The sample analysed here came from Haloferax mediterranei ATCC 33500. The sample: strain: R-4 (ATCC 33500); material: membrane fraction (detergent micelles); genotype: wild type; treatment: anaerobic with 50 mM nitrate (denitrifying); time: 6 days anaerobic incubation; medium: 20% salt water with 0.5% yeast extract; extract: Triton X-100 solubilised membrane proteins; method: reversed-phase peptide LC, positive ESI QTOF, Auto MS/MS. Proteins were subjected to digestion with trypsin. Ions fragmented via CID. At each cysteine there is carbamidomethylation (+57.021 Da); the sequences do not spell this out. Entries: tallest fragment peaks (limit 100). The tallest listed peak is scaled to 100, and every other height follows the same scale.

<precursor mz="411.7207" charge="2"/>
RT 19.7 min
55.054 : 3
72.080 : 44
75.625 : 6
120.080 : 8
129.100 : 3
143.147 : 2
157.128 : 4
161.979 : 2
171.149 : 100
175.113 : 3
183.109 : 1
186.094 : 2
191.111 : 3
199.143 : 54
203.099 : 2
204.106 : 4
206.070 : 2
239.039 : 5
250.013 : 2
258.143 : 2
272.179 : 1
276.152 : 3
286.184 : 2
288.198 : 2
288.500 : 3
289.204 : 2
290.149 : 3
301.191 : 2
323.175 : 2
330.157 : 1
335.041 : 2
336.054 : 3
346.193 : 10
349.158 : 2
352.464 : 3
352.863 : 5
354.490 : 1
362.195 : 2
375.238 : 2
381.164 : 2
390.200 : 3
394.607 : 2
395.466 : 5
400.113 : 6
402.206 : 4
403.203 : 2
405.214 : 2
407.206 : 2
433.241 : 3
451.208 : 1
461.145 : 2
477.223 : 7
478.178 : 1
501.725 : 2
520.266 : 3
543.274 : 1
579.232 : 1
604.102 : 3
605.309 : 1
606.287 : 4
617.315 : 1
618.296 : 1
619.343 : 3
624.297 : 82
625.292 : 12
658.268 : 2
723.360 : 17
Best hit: VVFSNEK
Probability correct: 98%
Monoisotopic mass: 821.4283 Da
Explained intensity: 70%
Bond coverage: 5 of 6
Protein: 4Fe-4S dicluster domain-containing protein (hdrD, I3R150)
Location: 71-77
Organism: Haloferax mediterranei
Marked peaks:
a2: 171.149
y5: 624.297
b2: 199.143
immonium V: 72.080
y6: 723.360
immonium F: 120.080
y4: 477.223
y5-H2O: 606.287
y2: 276.152
y3: 390.200
y1-H2O: 129.100
b4: 433.241
parent-NH3²⁺: 403.203
y2-H2O: 258.143